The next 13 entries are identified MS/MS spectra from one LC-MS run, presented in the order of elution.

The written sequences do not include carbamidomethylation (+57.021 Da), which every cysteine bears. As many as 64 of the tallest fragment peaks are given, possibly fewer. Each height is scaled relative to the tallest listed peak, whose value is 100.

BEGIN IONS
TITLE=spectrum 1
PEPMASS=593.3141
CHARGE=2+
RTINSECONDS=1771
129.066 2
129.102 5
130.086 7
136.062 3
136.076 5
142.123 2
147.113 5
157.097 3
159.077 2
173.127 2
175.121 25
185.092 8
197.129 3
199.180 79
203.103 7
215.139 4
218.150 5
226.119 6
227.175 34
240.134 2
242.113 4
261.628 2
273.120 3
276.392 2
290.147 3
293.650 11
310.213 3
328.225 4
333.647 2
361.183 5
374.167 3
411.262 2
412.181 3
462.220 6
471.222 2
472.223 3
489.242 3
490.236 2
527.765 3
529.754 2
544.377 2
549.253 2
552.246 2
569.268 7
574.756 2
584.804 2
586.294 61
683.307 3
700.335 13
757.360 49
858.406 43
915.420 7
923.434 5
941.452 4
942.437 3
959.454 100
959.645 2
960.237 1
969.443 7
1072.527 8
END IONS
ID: LLTTGNPQADR
Assignment confidence: 99%
Also possible: none
Peak assignments:
internal TG: 159.077
y1: 175.121
internal TT-H2O: 185.092
internal LT-H2O: 197.129
a2: 199.180
internal TT: 203.103
internal LT: 215.139
internal PQ: 226.119
b2: 227.175
y2-NH3: 273.120
y2: 290.147
y5^2: 293.650
b3-H2O: 310.213
b3: 328.225
y3: 361.183
internal TTGN: 374.167
b4-H2O: 411.262
internal PQAD: 412.181
y4: 489.242
y10-H2O^2: 527.765
y5-NH3: 569.268
precursor-NH3^2: 584.804
y5: 586.294
y6-NH3: 683.307
y6: 700.335
y7: 757.360
y8: 858.406
y9-H2O: 941.452
y9-NH3: 942.437
y9: 959.454
y10: 1072.527

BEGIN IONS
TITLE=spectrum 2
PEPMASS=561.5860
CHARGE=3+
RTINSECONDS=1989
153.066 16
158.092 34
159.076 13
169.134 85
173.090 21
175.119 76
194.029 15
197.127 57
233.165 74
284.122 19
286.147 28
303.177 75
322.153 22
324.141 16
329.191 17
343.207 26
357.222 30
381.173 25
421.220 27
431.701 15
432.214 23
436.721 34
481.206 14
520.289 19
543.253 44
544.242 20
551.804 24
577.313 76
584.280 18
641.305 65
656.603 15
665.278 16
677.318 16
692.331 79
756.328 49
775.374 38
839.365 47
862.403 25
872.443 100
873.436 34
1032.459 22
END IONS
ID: FLECTCPSCGKPAR
Assignment confidence: 90%
Also possible: none
Peak assignments:
y1-NH3: 158.092
y1: 175.119
a2: 233.165
y3: 343.207
y8^2: 436.721
y7: 775.374
y8: 872.443
y9: 1032.459

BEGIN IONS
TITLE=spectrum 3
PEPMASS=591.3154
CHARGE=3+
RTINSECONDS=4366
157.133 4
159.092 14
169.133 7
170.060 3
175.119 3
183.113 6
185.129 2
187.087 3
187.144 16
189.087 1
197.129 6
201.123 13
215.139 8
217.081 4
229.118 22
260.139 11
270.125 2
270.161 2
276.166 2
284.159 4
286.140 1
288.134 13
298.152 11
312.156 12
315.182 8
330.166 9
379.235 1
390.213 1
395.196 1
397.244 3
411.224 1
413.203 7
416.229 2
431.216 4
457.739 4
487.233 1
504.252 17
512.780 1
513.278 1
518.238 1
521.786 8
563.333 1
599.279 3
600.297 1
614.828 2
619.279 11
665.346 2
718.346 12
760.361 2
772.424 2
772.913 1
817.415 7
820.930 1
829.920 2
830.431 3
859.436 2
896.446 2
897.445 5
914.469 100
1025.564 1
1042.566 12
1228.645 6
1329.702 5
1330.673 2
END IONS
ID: IDTITWKPVVDNNTR
Assignment confidence: 99%
Also possible: none
Peak assignments:
imm W: 159.092
internal PV-CO: 169.133
y1: 175.119
internal TI-CO: 187.144
internal DT-CO: 189.087
internal PV: 197.129
a2: 201.123
internal TI: 215.139
internal DT: 217.081
b2: 229.118
internal TW-CO: 260.139
internal TW-H2O: 270.125
y2: 276.166
internal TW: 288.134
b3-H2O: 312.156
internal WK: 315.182
b3: 330.166
y3: 390.213
internal PVVD: 411.224
internal TWK: 416.229
internal DTIT: 431.216
y8^2: 457.739
y4-NH3: 487.233
y4: 504.252
y9-H2O^2: 512.780
y9-NH3^2: 513.278
y9^2: 521.786
y10^2: 614.828
y5: 619.279
y11^2: 665.346
y6: 718.346
y13^2: 772.424
y7: 817.415
y14-H2O^2: 820.930
y14^2: 829.920
y8-NH3: 897.445
y8: 914.469
y9: 1042.566
y10: 1228.645
y11: 1329.702

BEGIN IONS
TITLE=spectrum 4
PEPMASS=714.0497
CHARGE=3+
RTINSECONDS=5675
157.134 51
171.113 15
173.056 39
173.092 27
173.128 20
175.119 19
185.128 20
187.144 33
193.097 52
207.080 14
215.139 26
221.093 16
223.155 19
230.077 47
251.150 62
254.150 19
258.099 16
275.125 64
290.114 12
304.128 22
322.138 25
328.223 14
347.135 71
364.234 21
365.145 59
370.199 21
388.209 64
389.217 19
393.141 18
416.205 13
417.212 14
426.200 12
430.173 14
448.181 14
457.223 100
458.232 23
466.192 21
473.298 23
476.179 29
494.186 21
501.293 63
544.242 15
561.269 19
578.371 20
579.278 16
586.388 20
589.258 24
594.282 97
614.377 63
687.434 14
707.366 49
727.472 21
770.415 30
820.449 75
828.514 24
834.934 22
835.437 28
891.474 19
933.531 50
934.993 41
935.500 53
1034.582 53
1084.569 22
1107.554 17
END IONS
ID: ATVSLENGVQVLDVTAPDRR
Assignment confidence: 90%
Also possible: none
Peak assignments:
b2: 173.092
y1: 175.119
b3-H2O: 254.150
y14^2: 770.415
y15^2: 834.934
y15^2 13C: 835.437
y16^2: 891.474
y17^2: 934.993
y17^2 13C: 935.500

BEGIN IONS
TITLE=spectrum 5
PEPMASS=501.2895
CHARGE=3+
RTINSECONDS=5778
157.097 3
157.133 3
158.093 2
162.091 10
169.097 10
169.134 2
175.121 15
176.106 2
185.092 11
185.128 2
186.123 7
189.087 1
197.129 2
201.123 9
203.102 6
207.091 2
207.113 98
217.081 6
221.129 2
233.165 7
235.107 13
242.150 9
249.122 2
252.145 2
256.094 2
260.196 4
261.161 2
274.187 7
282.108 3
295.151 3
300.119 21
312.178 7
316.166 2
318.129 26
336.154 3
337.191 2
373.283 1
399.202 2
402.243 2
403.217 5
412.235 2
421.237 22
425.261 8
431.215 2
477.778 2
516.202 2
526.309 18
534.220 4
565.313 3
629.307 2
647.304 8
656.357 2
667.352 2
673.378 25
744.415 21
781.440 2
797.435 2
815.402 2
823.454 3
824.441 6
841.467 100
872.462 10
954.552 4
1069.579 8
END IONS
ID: FIALGKPVWTDVR
Assignment confidence: 90%
Also possible: none
Peak assignments:
y1-NH3: 158.093
y1: 175.121
a2: 233.165
b2: 261.161
y2: 274.187
y7: 872.462

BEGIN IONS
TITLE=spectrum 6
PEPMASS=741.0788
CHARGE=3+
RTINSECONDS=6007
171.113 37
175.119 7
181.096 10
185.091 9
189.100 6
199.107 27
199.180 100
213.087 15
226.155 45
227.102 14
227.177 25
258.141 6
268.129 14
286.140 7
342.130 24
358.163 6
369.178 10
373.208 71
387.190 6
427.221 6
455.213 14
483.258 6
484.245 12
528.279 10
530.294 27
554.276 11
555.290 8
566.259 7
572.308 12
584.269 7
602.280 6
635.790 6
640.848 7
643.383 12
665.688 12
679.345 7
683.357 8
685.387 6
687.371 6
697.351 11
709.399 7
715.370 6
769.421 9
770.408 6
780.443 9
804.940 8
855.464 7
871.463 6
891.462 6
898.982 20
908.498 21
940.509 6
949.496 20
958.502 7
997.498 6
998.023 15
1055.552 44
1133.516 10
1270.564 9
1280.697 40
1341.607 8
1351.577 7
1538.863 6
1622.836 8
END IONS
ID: LLPTSTAGSLPKPSWLAQPEK
Assignment confidence: 99%
Also possible: none
Peak assignments:
internal PT-CO: 171.113
internal PT-H2O: 181.096
internal PS: 185.091
internal PT: 199.107
a2: 199.180
internal PK: 226.155
internal PE: 227.102
b2: 227.177
y2-H2O: 258.141
internal PTS-H2O: 268.129
internal PTS: 286.140
y3: 373.208
internal PTST: 387.190
y4-H2O: 483.258
y4-NH3: 484.245
y9^2: 528.279
internal PSWLA: 555.290
y5: 572.308
y11^2: 640.848
y19^3: 665.688
y6: 685.387
internal PKPSWL: 709.399
y14^2: 769.421
y15^2: 804.940
y16^2: 855.464
y7: 871.463
y17^2: 898.982
y18-H2O^2: 940.509
y18^2: 949.496
y8: 958.502
y19^2: 998.023
y9: 1055.552
y11: 1280.697
Another precursor seems to contribute: ILPDEIVVAHDEMDLPAGSAK, charge 3, m/z 740.71; its peaks: y6 530.294, y11 1133.516, y12 1270.564, y13 1341.607

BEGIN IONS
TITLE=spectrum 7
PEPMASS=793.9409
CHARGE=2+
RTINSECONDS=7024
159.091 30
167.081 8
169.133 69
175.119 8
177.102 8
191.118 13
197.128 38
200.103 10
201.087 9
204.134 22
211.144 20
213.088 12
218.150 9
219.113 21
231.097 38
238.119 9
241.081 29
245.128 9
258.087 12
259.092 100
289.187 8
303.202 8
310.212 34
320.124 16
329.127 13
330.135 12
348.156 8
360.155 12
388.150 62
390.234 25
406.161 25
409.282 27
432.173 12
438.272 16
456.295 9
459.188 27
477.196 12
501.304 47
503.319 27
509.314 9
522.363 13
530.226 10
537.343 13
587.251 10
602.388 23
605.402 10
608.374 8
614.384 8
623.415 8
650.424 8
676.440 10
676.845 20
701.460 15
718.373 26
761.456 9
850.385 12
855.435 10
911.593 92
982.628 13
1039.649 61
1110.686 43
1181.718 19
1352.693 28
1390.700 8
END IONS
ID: EEFAAGAPLVVLTAAK
Assignment confidence: 99%
Also possible: none
Peak assignments:
internal FA-CO: 191.118
internal AAG: 200.103
internal PL: 211.144
y2: 218.150
internal FA: 219.113
a2: 231.097
b2-H2O: 241.081
b2: 259.092
y3: 289.187
internal PLV: 310.212
internal EFA: 348.156
b3-H2O: 388.150
y4: 390.234
b3: 406.161
internal PLVV: 409.282
y9^2: 456.295
b4-H2O: 459.188
b4: 477.196
y5: 503.319
internal PLVVL: 522.363
b5-H2O: 530.226
b6-H2O: 587.251
y6: 602.388
internal PLVVLT: 623.415
y7: 701.460
y9: 911.593
y10: 982.628
y11: 1039.649
y12: 1110.686
y13: 1181.718

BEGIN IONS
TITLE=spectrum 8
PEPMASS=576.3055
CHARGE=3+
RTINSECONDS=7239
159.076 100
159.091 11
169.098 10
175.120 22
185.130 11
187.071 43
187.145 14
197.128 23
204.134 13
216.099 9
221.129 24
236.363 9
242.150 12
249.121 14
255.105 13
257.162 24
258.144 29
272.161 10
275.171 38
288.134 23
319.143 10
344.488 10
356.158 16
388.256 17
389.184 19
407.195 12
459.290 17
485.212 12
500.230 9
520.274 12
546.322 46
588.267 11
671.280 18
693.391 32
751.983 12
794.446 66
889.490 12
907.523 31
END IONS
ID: DAFGNTTILTFSAIQK
Assignment confidence: 99%
Also possible: none
Peak assignments:
a2: 159.076
internal AI: 185.130
b2: 187.071
internal NT: 216.099
internal TF-CO: 221.129
internal IQ: 242.150
internal TF: 249.121
y2-H2O: 257.162
y2-NH3: 258.144
internal SAI: 272.161
y2: 275.171
y3: 388.256
y4: 459.290
y5: 546.322
y6: 693.391
y7: 794.446
y8: 907.523

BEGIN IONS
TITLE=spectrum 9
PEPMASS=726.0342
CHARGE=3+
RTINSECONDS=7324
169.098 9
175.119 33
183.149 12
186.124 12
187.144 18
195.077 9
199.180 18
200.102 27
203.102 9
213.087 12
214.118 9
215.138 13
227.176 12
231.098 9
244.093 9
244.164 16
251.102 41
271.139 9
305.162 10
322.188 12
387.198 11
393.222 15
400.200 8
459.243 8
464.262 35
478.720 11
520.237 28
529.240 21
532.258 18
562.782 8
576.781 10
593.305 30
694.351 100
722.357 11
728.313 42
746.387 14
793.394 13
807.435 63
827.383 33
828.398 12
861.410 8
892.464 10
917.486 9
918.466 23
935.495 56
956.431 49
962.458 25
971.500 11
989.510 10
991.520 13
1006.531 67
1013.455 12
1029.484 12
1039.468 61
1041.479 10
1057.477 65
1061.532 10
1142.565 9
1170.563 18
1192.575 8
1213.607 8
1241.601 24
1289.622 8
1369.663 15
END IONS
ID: TERPEDVETIAQLTEAAFR
Assignment confidence: 99%
Also possible: none
Peak assignments:
y1: 175.119
internal TI-CO: 187.144
internal AQ: 200.102
a2: 203.102
b2-H2O: 213.087
internal TI: 215.138
b2: 231.098
y2-NH3: 305.162
y2: 322.188
b3: 387.198
y3: 393.222
y8-H2O^2: 459.243
y4: 464.262
b8^2: 478.720
b9-H2O^2: 520.237
b9^2: 529.240
b10-H2O^2: 576.781
y5: 593.305
y6: 694.351
b6: 728.313
y7: 807.435
b7: 827.383
y8-H2O: 917.486
y8-NH3: 918.466
y8: 935.495
b8: 956.431
y9-NH3: 989.510
y9: 1006.531
a9: 1029.484
b9-H2O: 1039.468
b9: 1057.477
a10: 1142.565
b10: 1170.563
a11: 1213.607
b11: 1241.601
b12: 1369.663

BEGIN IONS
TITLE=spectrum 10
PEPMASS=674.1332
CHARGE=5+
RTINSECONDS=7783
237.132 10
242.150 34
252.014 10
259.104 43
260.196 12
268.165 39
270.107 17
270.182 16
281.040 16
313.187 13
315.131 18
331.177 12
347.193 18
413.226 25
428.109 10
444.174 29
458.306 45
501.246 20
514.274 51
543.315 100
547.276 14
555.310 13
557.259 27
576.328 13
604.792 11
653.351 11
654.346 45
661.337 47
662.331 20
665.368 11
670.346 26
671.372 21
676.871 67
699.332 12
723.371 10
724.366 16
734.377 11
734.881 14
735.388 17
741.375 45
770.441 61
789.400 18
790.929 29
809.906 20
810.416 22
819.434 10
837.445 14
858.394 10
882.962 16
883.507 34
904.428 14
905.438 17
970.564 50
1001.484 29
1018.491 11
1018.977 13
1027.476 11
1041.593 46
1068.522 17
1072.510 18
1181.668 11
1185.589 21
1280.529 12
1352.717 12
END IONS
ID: IQSDEAWHFYAGDVLNVHVLAPDGAFTTHR
Assignment confidence: 90%
Also possible: none
Peak assignments:
b2: 242.150
y5^2: 331.177
y3: 413.226
y9^2: 501.246
y4: 514.274
y5: 661.337
y7: 789.400
b15-NH3^2: 858.394
y8: 904.428
y9: 1001.484
y10: 1072.510
y11: 1185.589
Another precursor seems to contribute: DAQELLAIQASLVQPVAEK, charge 3, m/z 675.04; its peaks: b3 315.131, y3 347.193, b4 444.174, y5 543.315, b5 557.259, b6 670.346, y6 671.372, b7 741.375, y7 770.441, y9 970.564, y10 1041.593

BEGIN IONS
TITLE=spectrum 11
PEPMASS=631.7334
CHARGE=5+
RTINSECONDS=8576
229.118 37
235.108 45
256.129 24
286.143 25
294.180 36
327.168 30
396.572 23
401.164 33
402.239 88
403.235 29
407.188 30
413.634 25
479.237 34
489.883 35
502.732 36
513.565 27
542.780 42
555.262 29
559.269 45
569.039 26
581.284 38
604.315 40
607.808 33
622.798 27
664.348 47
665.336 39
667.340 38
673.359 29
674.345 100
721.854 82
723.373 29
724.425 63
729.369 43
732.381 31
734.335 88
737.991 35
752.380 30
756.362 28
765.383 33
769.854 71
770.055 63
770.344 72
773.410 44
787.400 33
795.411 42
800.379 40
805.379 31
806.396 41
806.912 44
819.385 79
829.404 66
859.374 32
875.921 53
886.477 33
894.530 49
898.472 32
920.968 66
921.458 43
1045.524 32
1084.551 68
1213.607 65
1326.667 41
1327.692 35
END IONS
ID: RNDGEFERLPLDSQYLDVLGLPIHMVK
Assignment confidence: 90%
Also possible: none
Peak assignments:
b8^2: 502.732
b9^2: 559.269
b10^2: 607.808
b11^2: 664.348
b12^2: 721.854
y6: 724.425
b13-H2O^2: 756.362
b13^2: 765.383
b14^2: 829.404
y8: 894.530
b11: 1327.692

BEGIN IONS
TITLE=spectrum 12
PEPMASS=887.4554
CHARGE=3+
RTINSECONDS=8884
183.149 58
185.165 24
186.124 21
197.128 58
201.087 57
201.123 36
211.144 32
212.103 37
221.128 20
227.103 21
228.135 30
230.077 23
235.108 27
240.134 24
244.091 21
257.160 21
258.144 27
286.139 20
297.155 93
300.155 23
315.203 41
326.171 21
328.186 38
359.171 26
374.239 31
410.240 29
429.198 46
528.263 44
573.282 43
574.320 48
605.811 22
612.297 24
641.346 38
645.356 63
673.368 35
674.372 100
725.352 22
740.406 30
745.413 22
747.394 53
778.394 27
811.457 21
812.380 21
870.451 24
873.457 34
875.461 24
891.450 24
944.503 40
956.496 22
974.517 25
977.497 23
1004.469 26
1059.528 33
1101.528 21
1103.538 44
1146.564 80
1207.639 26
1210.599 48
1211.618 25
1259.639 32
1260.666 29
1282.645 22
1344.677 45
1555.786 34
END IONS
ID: AELDVLVAYMPAQLSDAEVAAEVQK
Assignment confidence: 99%
Also possible: none
Peak assignments:
b2: 201.087
y2-H2O: 257.160
y2-NH3: 258.144
internal PAQ: 297.155
internal AEV: 300.155
internal LDV: 328.186
y3: 374.239
internal PAQL: 410.240
b4: 429.198
b5: 528.263
y5: 574.320
internal PAQLSD: 612.297
b6: 641.346
y6: 645.356
b7: 740.406
y15^2: 778.394
b8: 811.457
y8: 873.457
y9: 944.503
b9-H2O: 956.496
b9: 974.517
y10: 1059.528
y11: 1146.564
y12: 1259.639
y15: 1555.786

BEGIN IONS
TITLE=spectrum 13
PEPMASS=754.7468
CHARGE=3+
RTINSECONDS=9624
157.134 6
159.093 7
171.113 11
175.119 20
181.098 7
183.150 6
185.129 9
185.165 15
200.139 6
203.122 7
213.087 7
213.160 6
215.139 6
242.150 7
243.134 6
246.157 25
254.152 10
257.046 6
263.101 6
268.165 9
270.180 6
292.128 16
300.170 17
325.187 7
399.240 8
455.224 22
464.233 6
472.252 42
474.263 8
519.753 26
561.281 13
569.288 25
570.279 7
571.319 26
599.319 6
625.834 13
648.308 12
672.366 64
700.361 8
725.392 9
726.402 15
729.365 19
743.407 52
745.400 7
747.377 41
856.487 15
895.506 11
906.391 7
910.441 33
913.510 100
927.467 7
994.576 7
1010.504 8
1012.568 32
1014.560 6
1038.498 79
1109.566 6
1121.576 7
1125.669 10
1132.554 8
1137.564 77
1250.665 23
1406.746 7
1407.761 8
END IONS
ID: [Gln->pyro-Glu]-QALQHSVYQVLVGLATVPEAR
Assignment confidence: 99%
Also possible: none
Peak assignments:
internal AL-CO: 157.134
internal GL: 171.113
y1: 175.119
internal AL: 185.129
internal VL-CO: 185.165
internal VL: 213.160
internal LQ: 242.150
y2: 246.157
a3: 268.165
internal LVG: 270.180
internal YQ: 292.128
y4-NH3: 455.224
y4: 472.252
b9^2: 519.753
b5: 561.281
b10^2: 569.288
y5: 571.319
b11^2: 625.834
b6: 648.308
y6: 672.366
y7-H2O: 725.392
b7-H2O: 729.365
y7: 743.407
b7: 747.377
y8: 856.487
y9-H2O: 895.506
b8: 910.441
y9: 913.510
y10-H2O: 994.576
a9: 1010.504
y10: 1012.568
b9: 1038.498
a10: 1109.566
y11: 1125.669
b10: 1137.564
b11: 1250.665
b13: 1406.746
b13 13C: 1407.761

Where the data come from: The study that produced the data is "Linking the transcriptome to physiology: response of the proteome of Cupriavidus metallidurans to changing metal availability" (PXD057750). The sample analysed here came from Cupriavidus metallidurans CH34. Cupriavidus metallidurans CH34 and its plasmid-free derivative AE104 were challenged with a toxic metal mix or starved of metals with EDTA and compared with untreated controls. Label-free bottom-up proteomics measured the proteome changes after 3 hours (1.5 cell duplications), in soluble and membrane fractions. The sample: medium: Tris-buffered mineral salt medium with sodium gluconate. Peptides were produced with trypsin as the protease. Setup: Orbitrap Exploris 480, HCD.